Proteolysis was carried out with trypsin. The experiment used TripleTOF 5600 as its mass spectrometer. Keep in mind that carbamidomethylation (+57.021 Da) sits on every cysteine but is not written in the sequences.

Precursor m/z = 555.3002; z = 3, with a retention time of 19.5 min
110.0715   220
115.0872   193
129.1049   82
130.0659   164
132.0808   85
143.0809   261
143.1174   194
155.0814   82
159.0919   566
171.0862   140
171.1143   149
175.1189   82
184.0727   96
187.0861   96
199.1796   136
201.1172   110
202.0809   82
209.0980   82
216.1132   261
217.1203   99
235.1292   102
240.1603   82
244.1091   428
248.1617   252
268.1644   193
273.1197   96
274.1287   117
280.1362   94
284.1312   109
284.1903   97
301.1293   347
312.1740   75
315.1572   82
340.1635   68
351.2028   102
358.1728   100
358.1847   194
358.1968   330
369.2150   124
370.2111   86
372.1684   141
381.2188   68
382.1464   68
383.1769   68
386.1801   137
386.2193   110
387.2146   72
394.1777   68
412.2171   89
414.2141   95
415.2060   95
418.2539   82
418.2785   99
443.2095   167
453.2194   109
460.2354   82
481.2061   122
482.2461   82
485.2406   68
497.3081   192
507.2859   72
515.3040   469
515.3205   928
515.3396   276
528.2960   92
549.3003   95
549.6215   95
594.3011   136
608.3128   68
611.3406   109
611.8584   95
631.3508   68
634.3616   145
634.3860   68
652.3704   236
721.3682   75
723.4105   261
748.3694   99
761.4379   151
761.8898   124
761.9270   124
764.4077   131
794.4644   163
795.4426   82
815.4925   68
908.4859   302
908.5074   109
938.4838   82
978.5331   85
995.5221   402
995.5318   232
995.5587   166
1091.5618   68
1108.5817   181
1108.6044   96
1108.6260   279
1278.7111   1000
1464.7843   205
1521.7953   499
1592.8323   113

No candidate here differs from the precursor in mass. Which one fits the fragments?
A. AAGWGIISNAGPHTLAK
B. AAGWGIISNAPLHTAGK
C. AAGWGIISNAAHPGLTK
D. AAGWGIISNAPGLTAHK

C

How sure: 99%
Fragment matches: y13 = 1278.7111, y5 = 515.3205, W immonium = 159.0919, y15 = 1521.7953, int GW = 244.1091, y10 = 995.5221, int GWG = 301.1293, y9 = 908.4859, b2 = 143.0809, int GW-28 = 216.1132, y7 = 723.4105, y2 = 248.1617, y6 = 652.3704, H immonium = 110.0715, y14 = 1464.7843, int GI-28 = 143.1174, a4 = 358.1847, int PGL = 268.1644, a2 = 115.0872, y5-18 = 497.3081, b5 = 443.2095, y8 = 794.4644, y15(2+) = 761.4379, int GI = 171.1143, y6-18 = 634.3616, int AGWG = 372.1684, b4 = 386.1801, int PGLT = 369.2150, y15(2+) M+1 = 761.9270, y16 = 1592.8323, y4-17(2+) = 201.1172, y12(2+) = 611.3406, int GW-28 M+1 = 217.1203, int GII = 284.1903, int SN-18 = 184.0727, int SNA = 273.1197, y11 = 1108.6044, int GWGI = 414.2141, a5 = 415.2060, precursor-18(3+) = 549.3003, precursor-17(3+) = 549.6215, int AAH = 280.1362, y10-17 = 978.5331, int SN = 202.0809, int AH = 209.0980, y1-18 = 129.1049, int PG = 155.0814, y4 = 418.2539, int NAAH = 394.1777, y13-17(2+) = 631.3508, y11-17 = 1091.5618